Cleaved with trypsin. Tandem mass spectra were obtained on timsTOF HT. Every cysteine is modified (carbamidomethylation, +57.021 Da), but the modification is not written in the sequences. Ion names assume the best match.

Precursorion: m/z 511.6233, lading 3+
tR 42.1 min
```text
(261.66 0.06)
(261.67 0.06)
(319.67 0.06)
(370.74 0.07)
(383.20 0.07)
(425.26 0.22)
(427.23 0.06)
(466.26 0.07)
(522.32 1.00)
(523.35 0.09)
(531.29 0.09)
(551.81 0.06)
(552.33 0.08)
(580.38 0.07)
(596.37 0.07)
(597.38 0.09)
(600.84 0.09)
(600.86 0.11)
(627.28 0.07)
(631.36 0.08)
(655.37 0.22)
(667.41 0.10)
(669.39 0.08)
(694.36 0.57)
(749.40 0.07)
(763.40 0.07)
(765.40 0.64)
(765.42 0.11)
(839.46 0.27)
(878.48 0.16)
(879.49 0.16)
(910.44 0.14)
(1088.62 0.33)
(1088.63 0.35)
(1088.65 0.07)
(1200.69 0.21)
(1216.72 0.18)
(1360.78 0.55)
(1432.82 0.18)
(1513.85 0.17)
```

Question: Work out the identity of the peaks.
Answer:
y4 522.32
y7 765.40
y6 694.36
y13 1360.78
y10 1088.62
y3 425.26
b7 655.37
y11 1216.72
y8 878.48
b10-NH3 879.49
y7 2+ 383.20
y4 2+ 261.66
b7-NH3 2+ 319.67
b5-H2O 427.23

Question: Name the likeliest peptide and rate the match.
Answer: TASGKPLLAGDPHIR, almost certain

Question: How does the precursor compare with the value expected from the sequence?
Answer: Referenced to the computed m/z of 511.6230, the error is +0.6 ppm.